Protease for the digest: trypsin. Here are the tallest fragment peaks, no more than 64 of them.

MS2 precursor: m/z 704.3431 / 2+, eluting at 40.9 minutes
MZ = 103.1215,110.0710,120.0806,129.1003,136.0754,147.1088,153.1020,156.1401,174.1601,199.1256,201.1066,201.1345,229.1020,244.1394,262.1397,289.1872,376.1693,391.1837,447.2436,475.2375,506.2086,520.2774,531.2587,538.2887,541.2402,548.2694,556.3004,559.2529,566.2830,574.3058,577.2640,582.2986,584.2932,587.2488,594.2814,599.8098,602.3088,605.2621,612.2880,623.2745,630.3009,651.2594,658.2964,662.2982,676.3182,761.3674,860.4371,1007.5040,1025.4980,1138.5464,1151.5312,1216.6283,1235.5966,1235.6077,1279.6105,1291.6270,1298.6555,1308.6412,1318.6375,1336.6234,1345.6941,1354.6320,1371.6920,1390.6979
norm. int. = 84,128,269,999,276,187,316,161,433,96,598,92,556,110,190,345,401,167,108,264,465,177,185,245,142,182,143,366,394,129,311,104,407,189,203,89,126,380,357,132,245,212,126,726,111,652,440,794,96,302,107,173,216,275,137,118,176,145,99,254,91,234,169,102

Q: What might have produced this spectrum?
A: {"TAPMFVVGVN[Deamidated]EDK": "99%"}

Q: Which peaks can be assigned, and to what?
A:
120.0806,imm. F
262.1397,y2
376.1693,PMF internal
391.1837,y3
475.2375,PMFV internal
506.2086,y4
574.3058,PMFVV internal
662.2982,y6
761.3674,y7
860.4371,y8
1007.5040,y9
1138.5464,y10
1235.5966,y11

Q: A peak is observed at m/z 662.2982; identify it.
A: Identity of m/z 662.2982: y6 - the last 6 residues (GVNEDK), charge 1+.

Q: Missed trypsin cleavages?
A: None.

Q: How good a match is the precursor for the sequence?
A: Calculated m/z: 704.3449; error: -2.5 ppm.

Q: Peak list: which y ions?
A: y2, y3, y4, y6, y7, y8, y9, y10 and y11.